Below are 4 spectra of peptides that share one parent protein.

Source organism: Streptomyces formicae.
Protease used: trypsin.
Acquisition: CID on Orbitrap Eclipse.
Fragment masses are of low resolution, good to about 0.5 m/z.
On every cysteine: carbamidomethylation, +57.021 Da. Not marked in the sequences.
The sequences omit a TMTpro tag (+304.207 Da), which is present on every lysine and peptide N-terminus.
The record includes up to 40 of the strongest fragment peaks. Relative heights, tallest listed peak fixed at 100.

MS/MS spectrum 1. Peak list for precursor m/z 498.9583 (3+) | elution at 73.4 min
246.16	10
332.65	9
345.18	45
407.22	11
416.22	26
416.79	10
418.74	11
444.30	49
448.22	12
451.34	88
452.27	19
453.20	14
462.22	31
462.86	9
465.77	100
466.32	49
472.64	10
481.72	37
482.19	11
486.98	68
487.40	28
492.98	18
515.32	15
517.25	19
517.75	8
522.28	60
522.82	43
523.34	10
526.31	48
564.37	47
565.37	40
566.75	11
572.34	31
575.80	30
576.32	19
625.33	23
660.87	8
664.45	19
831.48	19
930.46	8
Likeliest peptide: FLVDGSGAVVAR
Est. probability: 99%
Close rivals: none
Ion assignments:
465.77  y10^2
522.28  y11^2
444.30  y4
526.31  b8^2
345.18  y3
481.72  b7-H2O^2
572.34  y6
462.22  b6^2
575.80  b9^2
416.22  y9^2
625.33  b10^2
517.25  b8-H2O^2
664.45  b3
831.48  y9
492.98  parent-H2O^3
515.32  y5
418.74  b5^2
407.22  y9-H2O^2
246.16  y2
660.87  b11^2
930.46  y10

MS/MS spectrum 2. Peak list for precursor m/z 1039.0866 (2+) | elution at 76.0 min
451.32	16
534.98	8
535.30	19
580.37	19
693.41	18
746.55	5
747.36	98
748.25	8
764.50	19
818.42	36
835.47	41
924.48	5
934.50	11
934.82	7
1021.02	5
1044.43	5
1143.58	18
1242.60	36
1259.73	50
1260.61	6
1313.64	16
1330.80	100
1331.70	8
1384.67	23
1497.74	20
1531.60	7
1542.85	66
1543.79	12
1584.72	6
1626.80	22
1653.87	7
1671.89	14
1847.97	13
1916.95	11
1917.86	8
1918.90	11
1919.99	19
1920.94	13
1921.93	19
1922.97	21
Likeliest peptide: TEPDAPEVVAAIEK
Est. probability: 99%
Close rivals: none
Ion assignments:
1330.80  y10
747.36  b4
1542.85  y12
1259.73  y9
835.47  y5
818.42  b5
1242.60  b9
1384.67  b11
1626.80  b13
1497.74  b12
535.30  b2
764.50  y4
580.37  y2
693.41  y3
1143.58  b8
1313.64  b10
451.32  y1
1671.89  y13
1543.79  y12 M+1
934.50  y6
1331.70  y10 M+1
748.25  b4 M+1
1653.87  y13-H2O
1260.61  y9 M+1
746.55  y4-H2O
1044.43  b7

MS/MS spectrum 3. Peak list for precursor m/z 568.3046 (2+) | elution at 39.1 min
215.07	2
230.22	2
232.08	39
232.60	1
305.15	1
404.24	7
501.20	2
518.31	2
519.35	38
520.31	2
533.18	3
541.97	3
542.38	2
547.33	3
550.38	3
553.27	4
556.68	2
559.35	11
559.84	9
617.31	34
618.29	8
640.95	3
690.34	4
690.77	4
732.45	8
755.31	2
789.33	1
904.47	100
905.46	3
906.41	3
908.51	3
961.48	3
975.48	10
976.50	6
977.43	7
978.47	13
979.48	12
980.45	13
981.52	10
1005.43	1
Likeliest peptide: VDVNGDGR
Est. probability: 99%
Close rivals: none
Ion assignments:
904.47  b6
232.08  y2
519.35  b2
617.31  y6
559.35  parent-H2O^2
732.45  b4
905.46  b6 M+1
961.48  b7
520.31  b2 M+1
518.31  y5
215.07  y2-NH3

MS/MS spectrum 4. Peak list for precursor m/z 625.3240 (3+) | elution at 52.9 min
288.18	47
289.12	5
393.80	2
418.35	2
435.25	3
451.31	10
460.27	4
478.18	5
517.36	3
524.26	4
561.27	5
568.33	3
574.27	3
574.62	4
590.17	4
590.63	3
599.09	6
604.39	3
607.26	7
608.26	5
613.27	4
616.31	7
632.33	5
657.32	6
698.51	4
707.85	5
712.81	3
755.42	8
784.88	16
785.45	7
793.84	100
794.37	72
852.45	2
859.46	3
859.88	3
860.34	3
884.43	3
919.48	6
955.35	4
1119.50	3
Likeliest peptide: LVDTADAEGHTGDIR
Est. probability: 99%
Close rivals: none
Ion assignments:
793.84  b13^2
288.18  y2
784.88  b13-H2O^2
451.31  b6-H2O^2
755.42  y7
919.48  b6
657.32  b10^2
561.27  y5
707.85  b11^2
478.18  y9^2
632.33  b3
955.35  y9
460.27  y4
604.39  a3
884.43  y8
517.36  b2
1119.50  b8
418.35  b1

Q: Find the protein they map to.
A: Glutathione peroxidase (KY5_7782c, A0A291QLT8).

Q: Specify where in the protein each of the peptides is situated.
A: VDVNGDGR (95-102), LVDTADAEGHTGDIR (109-123), FLVDGSGAVVAR (129-140), TEPDAPEVVAAIEK (145-158).

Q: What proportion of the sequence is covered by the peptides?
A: Covered: 49 of 162 residues = 30%.